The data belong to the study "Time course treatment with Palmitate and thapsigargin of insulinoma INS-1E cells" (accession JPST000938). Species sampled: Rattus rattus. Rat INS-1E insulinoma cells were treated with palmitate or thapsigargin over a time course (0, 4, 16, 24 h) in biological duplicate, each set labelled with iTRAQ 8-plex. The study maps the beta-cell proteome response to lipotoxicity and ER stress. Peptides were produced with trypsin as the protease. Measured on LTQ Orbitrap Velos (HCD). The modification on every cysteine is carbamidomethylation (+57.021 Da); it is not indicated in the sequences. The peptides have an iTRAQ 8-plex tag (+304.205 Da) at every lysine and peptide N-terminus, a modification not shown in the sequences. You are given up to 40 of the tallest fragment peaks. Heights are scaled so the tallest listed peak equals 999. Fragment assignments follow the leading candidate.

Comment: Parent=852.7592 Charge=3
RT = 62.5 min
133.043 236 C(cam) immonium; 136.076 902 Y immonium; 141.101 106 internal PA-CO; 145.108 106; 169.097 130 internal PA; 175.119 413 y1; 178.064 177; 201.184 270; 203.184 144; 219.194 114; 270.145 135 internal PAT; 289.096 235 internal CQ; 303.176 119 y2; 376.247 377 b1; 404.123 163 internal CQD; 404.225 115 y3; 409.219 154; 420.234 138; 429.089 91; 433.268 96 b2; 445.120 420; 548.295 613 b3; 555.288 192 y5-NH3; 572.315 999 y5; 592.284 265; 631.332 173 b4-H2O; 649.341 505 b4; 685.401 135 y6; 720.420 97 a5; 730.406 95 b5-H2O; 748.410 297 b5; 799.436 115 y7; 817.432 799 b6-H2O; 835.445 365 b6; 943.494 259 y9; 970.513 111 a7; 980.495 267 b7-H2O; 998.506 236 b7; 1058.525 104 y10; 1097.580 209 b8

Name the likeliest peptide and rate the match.
AGDTVSYVICQDGSNLPATQR (0.99)

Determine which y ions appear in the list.
y1, y2, y3, y5, y6, y7, y9 and y10.

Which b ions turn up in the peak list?
b1, b2, b3, b4, b5, b6, b7 and b8.

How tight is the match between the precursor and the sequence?
A theoretical m/z of 852.7604 puts the error at -1.4 ppm.